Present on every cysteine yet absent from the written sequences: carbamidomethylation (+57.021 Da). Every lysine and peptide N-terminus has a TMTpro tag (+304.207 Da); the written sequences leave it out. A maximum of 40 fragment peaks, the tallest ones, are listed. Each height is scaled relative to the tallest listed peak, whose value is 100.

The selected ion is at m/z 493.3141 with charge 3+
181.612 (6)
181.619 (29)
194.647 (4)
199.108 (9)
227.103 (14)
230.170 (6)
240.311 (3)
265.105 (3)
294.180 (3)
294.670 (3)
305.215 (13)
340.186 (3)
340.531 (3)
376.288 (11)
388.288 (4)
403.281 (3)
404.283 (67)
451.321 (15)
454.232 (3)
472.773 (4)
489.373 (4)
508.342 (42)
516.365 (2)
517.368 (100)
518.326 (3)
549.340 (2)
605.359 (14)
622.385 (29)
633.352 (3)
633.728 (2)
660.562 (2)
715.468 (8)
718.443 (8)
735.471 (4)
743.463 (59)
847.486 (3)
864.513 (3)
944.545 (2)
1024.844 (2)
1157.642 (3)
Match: VIPELNGK, 0.99
Calculated monoisotopic mass: 1476.9161 Da; Precursor error: +2.9 ppm; Backbone bonds with an ion: 7 of 7; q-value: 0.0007; Observed mass: 1476.920 Da; Order not shown by the fragments: none
Ion assignments: {"PE-CO internal": 199.108, "PE internal": 227.103, "intact tag": 305.215, "IPE internal": 340.186, "a(1)": 376.288, "b(1)": 404.283, "y(1)": 451.321, "PELN internal": 454.232, "y(6)-NH3++": 472.773, "a(2)": 489.373, "y(2)": 508.342, "b(2)": 517.368, "y(3)-NH3": 605.359, "y(3)": 622.385, "a(4)": 715.468, "y(4)-NH3": 718.443, "y(4)": 735.471, "b(4)": 743.463, "y(5)-NH3": 847.486, "y(5)": 864.513, "y(6)-NH3": 944.545}

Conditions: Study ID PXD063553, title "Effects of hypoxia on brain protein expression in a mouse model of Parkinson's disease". Species sampled: Mus musculus. Substantia nigra lysed in urea/SDS EPPS buffer, reduced, alkylated, SP3 cleanup, Lys-C/trypsin digestion, TMTpro labelling and pooling; Fe-NTA phosphopeptide enrichment, flow-through for total proteome with basic reversed-phase fractionation; Orbitrap Fusion Lumos/Eclipse LC-MS/MS. Conditions of this sample: strain: C57BL/6J; material: substantia nigra; extract: phosphopeptide enrichment (Fe-NTA); method: TMTpro multiplex, Orbitrap LC-MS/MS; mixed conditions: alpha-synuclein monomer or preformed fibril injection, normoxia (21% oxygen) or hypoxia (11% oxygen). The peptides result from digestion with trypsin. How were the ions fragmented? By HCD.